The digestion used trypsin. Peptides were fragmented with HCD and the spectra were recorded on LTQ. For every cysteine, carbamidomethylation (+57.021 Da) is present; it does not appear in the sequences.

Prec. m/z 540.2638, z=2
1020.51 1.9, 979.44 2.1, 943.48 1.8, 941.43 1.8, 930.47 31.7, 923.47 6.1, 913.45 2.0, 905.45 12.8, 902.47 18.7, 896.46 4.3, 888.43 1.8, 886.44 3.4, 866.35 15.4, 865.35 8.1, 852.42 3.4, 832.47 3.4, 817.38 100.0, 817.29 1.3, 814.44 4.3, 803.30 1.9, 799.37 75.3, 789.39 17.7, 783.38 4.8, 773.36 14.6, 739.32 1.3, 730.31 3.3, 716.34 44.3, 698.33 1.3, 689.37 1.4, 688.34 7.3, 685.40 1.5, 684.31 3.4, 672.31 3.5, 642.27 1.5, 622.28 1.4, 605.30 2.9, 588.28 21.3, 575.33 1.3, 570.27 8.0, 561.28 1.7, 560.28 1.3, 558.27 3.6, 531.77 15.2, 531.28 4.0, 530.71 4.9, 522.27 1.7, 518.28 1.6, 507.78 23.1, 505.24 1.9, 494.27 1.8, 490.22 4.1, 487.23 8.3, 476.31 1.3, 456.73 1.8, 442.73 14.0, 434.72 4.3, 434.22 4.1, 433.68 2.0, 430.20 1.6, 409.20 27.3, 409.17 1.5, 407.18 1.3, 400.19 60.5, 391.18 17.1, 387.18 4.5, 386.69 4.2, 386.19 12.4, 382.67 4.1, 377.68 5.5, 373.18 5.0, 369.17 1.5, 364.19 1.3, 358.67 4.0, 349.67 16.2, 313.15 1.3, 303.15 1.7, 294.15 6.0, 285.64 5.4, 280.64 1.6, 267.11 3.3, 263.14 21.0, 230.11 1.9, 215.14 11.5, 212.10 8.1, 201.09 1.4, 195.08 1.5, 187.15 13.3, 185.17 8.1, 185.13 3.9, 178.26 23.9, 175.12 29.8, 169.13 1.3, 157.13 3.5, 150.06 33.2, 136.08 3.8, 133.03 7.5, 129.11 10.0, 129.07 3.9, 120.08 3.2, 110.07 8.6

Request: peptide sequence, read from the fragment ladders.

A precursor at m/z 540.2638 with charge 2+ means a neutral mass of 1078.513 Da.

y series, C-terminal residue first, counted from water plus a proton (19.018):
y1 150.06: +131.04 = M
y2 263.14: +113.08 = L/I
y3 364.19: +101.05 = T
Remaining mass between the last y ion and MH+: 715.33 = a gap of unknown composition

Here is the b series, read from the N-terminus and starting from a proton (1.007):
b ion 373.18: +372.17 = a mass that would fit W + W
b ion 430.20: +57.02 = G
b ion 487.23: +57.03 = G
b ion 588.28: +101.05 = T
b ion 716.34: +128.06 = Q
b ion 817.38: +101.04 = T
b ion 930.47: +113.09 = L/I
From the end of the b ladder to the whole peptide (MH+, less water): 131.04 = M

These steps get as far as <372.17>GGTQTLM, leaving the gaps open. Any L could be I.

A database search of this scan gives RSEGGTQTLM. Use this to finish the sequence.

RSE accounts for the 372.17 gap (calc. 372.176).
Peptide mass: 1078.508 Da (calculated).

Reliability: firm, 99%
Identified fragments: y(1) 150.06, y(2) 263.14, y(3) 364.19, b(3) 373.18, b(4) 430.20, b(5) 487.23, b(6) 588.28, b(7) 716.34, b(7)²⁺ 358.67, b(8) 817.38, b(8)²⁺ 409.20, b(9) 930.47, b(6)-H2O 570.27, b(6)-H2O²⁺ 285.64, b(7)-H2O 698.33, b(7)-H2O²⁺ 349.67, b(8)-H2O 799.37, b(8)-H2O²⁺ 400.19, b(9)-H2O²⁺ 456.73, a(6) 560.28, a(7) 688.34, a(8) 789.39, a(9) 902.47, internal-TL-CO 187.15, internal-TQ-H2O 212.10, internal-TL 215.14, internal-TQ 230.11